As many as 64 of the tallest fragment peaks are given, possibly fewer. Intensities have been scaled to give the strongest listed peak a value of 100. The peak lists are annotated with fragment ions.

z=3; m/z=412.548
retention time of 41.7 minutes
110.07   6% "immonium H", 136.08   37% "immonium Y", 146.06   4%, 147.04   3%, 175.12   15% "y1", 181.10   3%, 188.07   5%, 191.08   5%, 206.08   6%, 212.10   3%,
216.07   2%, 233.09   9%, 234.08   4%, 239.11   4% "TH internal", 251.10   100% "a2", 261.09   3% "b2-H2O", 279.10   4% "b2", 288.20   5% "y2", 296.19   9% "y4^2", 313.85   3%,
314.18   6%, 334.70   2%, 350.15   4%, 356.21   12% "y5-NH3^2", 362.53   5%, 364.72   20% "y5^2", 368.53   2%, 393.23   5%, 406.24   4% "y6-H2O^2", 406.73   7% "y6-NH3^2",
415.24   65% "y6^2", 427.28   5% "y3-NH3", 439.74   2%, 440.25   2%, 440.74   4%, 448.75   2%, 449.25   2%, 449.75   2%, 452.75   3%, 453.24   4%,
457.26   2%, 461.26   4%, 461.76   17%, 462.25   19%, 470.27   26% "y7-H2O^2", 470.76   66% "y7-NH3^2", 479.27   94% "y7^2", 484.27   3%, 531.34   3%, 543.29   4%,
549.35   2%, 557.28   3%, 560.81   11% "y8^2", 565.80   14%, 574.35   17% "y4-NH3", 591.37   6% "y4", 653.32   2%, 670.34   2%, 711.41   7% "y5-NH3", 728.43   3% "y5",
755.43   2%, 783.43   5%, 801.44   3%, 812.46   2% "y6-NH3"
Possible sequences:
1. DYQTHFRLR: 99%
Organism: Homo sapiens; Neutral mass: 1234.622 Da; Order not shown by the fragments: F6-R7

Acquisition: organism=Homo sapiens. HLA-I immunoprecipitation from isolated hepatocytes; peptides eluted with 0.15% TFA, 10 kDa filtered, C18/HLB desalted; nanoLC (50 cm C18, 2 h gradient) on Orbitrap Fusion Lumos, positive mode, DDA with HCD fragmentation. Experimental condition: extract: HLA-I bound peptides (immunoprecipitation). The peptides under study were measured in the absence of a protease digestion step. The fragmentation method was HCD, and the measurements were made on Orbitrap Fusion Lumos.